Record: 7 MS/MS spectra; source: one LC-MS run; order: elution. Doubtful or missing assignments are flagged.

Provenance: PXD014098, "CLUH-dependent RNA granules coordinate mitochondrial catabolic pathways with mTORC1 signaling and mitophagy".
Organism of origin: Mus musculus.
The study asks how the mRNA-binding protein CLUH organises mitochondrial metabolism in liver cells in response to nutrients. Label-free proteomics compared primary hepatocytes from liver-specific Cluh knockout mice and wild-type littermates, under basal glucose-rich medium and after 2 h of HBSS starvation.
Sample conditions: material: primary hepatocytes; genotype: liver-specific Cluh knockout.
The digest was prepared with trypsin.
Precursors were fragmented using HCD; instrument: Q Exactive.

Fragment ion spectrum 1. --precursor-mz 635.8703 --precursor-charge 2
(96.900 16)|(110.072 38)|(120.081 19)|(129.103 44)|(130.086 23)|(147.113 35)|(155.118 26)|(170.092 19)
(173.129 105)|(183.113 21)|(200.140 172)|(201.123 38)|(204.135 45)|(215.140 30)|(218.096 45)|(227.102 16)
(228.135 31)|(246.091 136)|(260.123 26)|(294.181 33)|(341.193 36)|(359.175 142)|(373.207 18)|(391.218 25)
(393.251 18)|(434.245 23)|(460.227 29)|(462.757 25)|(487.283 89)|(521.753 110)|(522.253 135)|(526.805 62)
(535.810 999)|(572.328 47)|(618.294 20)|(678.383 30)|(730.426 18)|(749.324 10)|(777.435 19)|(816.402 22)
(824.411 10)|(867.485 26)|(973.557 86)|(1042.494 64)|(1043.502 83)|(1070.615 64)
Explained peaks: {"147.113": "y1", "204.135": "y2", "341.193": "y3", "777.435": "y7", "973.557": "y9", "487.283": "y9++", "1070.615": "y10", "535.810": "y10++", "201.123": "b2", "730.426": "b7", "129.103": "y1-H2O", "130.086": "y1-NH3", "526.805": "y10-H2O++", "183.113": "b2-H2O", "173.129": "a2", "294.181": "int(PPV)", "393.251": "int(PPVV)", "110.072": "imm(H)"}
Proposed peptides: {"SLPPVVHTVHGK": 0.99}
Formula: C58H95N17O15
Theoretical neutral mass: 1269.7194 Da
Measured neutral mass: 1269.726 Da

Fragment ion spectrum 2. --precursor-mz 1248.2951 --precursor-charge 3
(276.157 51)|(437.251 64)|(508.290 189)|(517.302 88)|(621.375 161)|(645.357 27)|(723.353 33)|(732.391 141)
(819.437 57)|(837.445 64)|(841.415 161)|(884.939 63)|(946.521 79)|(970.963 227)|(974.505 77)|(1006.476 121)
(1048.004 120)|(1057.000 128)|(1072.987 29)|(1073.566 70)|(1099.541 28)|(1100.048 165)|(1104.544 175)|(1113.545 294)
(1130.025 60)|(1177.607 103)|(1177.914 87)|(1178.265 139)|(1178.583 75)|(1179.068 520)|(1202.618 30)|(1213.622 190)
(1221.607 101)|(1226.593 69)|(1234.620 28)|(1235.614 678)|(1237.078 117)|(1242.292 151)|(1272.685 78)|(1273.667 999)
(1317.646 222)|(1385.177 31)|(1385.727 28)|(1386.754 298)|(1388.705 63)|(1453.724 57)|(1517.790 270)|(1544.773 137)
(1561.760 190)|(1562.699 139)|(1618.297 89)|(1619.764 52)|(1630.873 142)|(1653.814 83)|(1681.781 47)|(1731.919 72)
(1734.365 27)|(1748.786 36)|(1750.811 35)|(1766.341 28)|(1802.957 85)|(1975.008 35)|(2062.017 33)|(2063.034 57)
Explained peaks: {"276.157": "y2", "517.302": "y5", "645.357": "y6", "732.391": "y7", "946.521": "y9", "1273.667": "y12", "1386.754": "y13", "1517.790": "y14", "1630.873": "y15", "1731.919": "y16", "1802.957": "y17", "1975.008": "y19", "2062.017": "y20", "1100.048": "y21++", "1213.622": "y24++", "1385.177": "y27++", "1453.724": "y28++", "1561.760": "y30++", "1618.297": "y31++", "1653.814": "y32++", "437.251": "b4", "508.290": "b5", "621.375": "b6", "837.445": "b8", "974.505": "b9", "1073.566": "b10", "1202.618": "b11", "1317.646": "b12", "723.353": "b14++", "1544.773": "b15", "841.415": "b16++", "884.939": "b17++", "970.963": "b19++", "1006.476": "b20++", "1057.000": "b21++", "1113.545": "b22++", "1179.068": "b23++", "1235.614": "b24++", "1734.365": "b34++", "819.437": "b8-H2O", "1048.004": "b21-H2O++", "1104.544": "b22-H2O++", "1226.593": "b24-H2O++", "1242.292": "p-H2O+++", "2063.034": "y20 13C"}
Proposed peptides: {"VISHAISEHVEDAGVHSGDATLMLPTQ[Deamidated]TISQGAIEK": 0.95}
Formula: C160H260N44O57S
Theoretical neutral mass: 3741.8520 Da
Measured neutral mass: 3741.863 Da

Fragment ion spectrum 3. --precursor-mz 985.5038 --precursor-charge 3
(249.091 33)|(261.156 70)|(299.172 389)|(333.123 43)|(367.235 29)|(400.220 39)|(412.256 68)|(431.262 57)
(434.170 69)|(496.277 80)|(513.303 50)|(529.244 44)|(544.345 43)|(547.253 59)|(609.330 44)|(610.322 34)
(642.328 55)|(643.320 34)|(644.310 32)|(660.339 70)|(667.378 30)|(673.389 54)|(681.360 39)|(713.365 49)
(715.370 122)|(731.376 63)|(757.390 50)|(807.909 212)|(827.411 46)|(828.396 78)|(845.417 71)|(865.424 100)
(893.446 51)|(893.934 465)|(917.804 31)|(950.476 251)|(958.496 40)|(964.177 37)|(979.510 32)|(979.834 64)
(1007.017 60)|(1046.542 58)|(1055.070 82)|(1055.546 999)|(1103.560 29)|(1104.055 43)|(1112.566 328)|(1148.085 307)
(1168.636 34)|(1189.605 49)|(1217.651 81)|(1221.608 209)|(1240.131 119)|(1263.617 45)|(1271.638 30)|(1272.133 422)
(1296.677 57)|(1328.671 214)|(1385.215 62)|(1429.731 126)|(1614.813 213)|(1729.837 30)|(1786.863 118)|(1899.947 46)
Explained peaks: {"261.156": "y2", "431.262": "y4", "544.345": "y5", "673.389": "y6", "1217.651": "y11", "609.330": "y11++", "1429.731": "y13", "715.370": "y13++", "1614.813": "y16", "807.909": "y16++", "1729.837": "y17", "865.424": "y17++", "1786.863": "y18", "893.934": "y18++", "1899.947": "y19", "950.476": "y19++", "1007.017": "y20++", "1112.566": "y22++", "1148.085": "y23++", "1221.608": "y24++", "1272.133": "y25++", "1328.671": "y26++", "1385.215": "y27++", "299.172": "b3", "412.256": "b4", "513.303": "b5", "660.339": "b6", "731.376": "b7", "845.417": "b8", "1168.636": "b11", "1046.542": "y21-H2O++", "1103.560": "y22-H2O++", "1104.055": "y22-NH3++", "1189.605": "y24-CH4SO++", "1240.131": "y25-CH4SO++", "1263.617": "y25-NH3++", "1296.677": "y26-CH4SO++", "496.277": "b5-NH3", "642.328": "b6-H2O", "643.320": "b6-NH3", "667.378": "b7-CH4SO", "713.365": "b7-H2O", "827.411": "b8-H2O", "828.396": "b8-NH3", "964.177": "p-CH4SO+++", "979.834": "p-NH3+++", "249.091": "int(TM[Oxidation])", "333.123": "int(M[Oxidation]AN)", "434.170": "int(TM[Oxidation]AN)"}
Proposed peptides: {"GQILTM[Oxidation]ANPIIGN[Deamidated]GGAPDTTARDELGLNK": 0.99}
Formula: C124H208N36O45S
Theoretical neutral mass: 2953.4815 Da
Measured neutral mass: 2953.490 Da

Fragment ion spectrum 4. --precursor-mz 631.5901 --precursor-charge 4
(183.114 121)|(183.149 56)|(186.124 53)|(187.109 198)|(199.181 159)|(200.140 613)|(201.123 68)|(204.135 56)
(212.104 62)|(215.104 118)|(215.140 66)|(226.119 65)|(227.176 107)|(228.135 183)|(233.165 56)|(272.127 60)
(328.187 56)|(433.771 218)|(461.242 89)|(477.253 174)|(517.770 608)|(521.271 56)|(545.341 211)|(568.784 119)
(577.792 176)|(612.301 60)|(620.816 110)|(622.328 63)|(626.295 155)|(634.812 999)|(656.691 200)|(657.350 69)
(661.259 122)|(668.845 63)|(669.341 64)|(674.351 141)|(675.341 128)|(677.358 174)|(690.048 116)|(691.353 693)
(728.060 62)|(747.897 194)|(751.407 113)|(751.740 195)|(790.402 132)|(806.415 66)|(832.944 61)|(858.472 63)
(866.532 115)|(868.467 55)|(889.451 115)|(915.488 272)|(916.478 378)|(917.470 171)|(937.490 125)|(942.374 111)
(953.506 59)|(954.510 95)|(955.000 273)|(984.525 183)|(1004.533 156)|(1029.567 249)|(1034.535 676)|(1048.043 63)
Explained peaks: {"204.135": "y2", "675.341": "y6", "916.478": "y9", "1029.567": "y10", "953.506": "b8", "477.253": "b8++", "577.792": "b10++", "634.812": "b11++", "691.353": "b12++", "461.242": "b12+++", "747.897": "b13++", "832.944": "b15++", "868.467": "b16++", "186.124": "y2-H2O", "187.109": "y2-NH3", "1004.533": "y19-H2O++", "568.784": "b10-H2O++", "626.295": "b11-NH3++"}
Proposed peptides: {"FRGHLDNISNNLLIGAINIEN[Deamidated]GK": 0.80, "FRGHLDNISNNLLIGAIN[Deamidated]IENGK": 0.10}
Measured neutral mass: 2522.331 Da

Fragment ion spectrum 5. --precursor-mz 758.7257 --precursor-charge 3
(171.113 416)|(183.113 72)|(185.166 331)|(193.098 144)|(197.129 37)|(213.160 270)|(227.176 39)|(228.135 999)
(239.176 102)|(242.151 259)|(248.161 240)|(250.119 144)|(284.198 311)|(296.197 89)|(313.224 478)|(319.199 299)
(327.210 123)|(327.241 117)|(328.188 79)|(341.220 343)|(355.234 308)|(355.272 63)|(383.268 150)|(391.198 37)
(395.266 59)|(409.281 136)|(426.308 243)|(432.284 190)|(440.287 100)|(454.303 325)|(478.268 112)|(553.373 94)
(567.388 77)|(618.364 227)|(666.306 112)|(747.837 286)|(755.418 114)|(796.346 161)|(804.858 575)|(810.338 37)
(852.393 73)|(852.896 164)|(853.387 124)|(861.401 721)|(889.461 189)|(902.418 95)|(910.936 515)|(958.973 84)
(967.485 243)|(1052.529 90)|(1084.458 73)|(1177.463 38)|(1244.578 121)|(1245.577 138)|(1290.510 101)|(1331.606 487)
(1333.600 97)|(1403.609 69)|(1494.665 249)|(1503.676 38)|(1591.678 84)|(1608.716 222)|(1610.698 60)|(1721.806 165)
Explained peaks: {"248.161": "y2", "319.199": "y3", "432.284": "y4", "618.364": "y5", "755.418": "y6", "1244.578": "y10", "1331.606": "y11", "666.306": "y11++", "1494.665": "y12", "747.837": "y12++", "1608.716": "y13", "804.858": "y13++", "1721.806": "y14", "861.401": "y14++", "910.936": "y15++", "967.485": "y16++", "1052.529": "y18++", "171.113": "b2", "228.135": "b3", "341.220": "b4", "454.303": "b5", "553.373": "b6", "1591.678": "y13-NH3", "796.346": "y13-NH3++", "852.393": "y14-H2O++", "852.896": "y14-NH3++", "902.418": "y15-NH3++", "958.973": "y16-NH3++", "313.224": "a4", "426.308": "a5", "185.166": "int(LV-CO)", "213.160": "int(LV)", "227.176": "int(LL)", "242.151": "int(AGL)", "284.198": "int(GLL)", "355.234": "int(AGLL)", "383.268": "int(GLLV)", "391.198": "int(LNY)", "440.287": "int(LVLN)", "1245.577": "y10 13C"}
Proposed peptides: {"VAGLLVLNYSN[Ammonia-loss]DYNHWLATK": 0.35, "VAGLLVLNYSNDYN[Ammonia-loss]HWLATK": 0.35}
Measured neutral mass: 2273.155 Da

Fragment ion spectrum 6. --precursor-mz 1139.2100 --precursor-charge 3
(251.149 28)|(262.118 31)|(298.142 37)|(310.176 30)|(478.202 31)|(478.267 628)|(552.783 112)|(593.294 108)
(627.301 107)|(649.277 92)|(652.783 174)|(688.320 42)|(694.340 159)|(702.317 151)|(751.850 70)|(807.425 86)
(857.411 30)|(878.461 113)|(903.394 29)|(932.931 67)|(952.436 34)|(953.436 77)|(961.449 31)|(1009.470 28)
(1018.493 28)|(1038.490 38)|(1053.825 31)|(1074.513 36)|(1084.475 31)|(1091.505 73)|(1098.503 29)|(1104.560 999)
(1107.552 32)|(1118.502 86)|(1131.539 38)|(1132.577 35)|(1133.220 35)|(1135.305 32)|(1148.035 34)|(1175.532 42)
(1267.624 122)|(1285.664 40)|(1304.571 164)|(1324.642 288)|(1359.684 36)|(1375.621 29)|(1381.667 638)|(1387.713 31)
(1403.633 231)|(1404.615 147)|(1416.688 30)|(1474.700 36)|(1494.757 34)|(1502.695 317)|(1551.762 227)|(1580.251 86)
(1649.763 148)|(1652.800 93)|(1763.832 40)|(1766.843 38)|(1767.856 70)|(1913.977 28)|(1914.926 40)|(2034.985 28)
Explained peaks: {"310.176": "y2", "478.267": "y4", "593.294": "y5", "694.340": "y6", "807.425": "y7", "878.461": "y8", "1104.560": "y10", "552.783": "y10++", "1267.624": "y11", "1324.642": "y12", "1381.667": "y13", "1494.757": "y14", "1551.762": "y15", "1652.800": "y16", "1766.843": "y17", "649.277": "b6", "1118.502": "b11", "1175.532": "b12", "1304.571": "b13", "652.783": "b13++", "1403.633": "b14", "702.317": "b14++", "1502.695": "b15", "751.850": "b15++", "1649.763": "b16", "1763.832": "b17", "932.931": "b18++", "961.449": "b19++", "2034.985": "b20", "952.436": "b19-H2O++", "1009.470": "b20-NH3++", "1148.035": "b23-NH3++", "1474.700": "a15", "1133.220": "p-H2O+++", "262.118": "int(FN)", "298.142": "int(PEA)", "627.301": "int(PEALTD)", "1767.856": "y17 13C"}
Proposed peptides: {"GYSFGHPS[Formyl]SVAGEVVFNTGLGGYPEALTDPAYK": 0.40, "GYSFGHPSS[Formyl]VAGEVVFNTGLGGYPEALTDPAYK": 0.40}
Measured neutral mass: 3414.608 Da

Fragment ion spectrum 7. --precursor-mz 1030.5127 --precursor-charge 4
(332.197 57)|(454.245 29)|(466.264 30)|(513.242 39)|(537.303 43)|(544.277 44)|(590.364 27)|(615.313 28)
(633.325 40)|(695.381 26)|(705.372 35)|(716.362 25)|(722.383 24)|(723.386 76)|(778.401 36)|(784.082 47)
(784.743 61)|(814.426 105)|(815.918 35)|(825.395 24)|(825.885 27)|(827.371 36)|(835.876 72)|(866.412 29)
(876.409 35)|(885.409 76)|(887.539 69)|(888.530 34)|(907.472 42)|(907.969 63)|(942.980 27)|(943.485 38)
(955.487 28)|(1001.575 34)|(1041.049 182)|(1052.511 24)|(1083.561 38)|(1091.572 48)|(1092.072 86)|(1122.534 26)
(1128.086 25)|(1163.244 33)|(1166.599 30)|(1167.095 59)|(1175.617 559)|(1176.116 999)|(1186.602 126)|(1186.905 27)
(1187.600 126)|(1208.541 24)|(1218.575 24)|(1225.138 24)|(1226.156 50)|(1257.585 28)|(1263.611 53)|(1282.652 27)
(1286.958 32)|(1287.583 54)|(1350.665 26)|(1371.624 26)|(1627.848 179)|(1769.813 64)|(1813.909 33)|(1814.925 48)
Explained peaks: {"590.364": "y5", "887.539": "y8", "1001.575": "y9", "722.383": "y13++", "1627.848": "y15", "814.426": "y15++", "1813.909": "y16", "907.472": "y16++", "942.980": "y17++", "1041.049": "y19++", "1091.572": "y20++", "1175.617": "y22++", "784.082": "y22+++", "1225.138": "y23++", "1186.602": "y33+++", "1286.958": "y36+++", "332.197": "b3", "633.325": "b6", "1257.585": "b11", "1371.624": "b12", "1769.813": "b16", "1166.599": "y22-H2O++", "1167.095": "y22-NH3++", "544.277": "b5-H2O", "615.313": "b6-H2O", "716.362": "b7-H2O", "454.245": "int(PVAW)", "466.264": "int(PATPV)", "537.303": "int(PATPVA)", "907.969": "y16++ 13C", "943.485": "y17++ 13C", "1092.072": "y20++ 13C", "1176.116": "y22++ 13C", "1814.925": "y16 13C"}
Proposed peptides: {"LFATEATSDWLNANNVPATPVAWPSQEGQNPSLSSIRK, carrying a sodium ion in place of a proton (+21.982 Da) at an undetermined site": 0.40}
Measured neutral mass: 4118.022 Da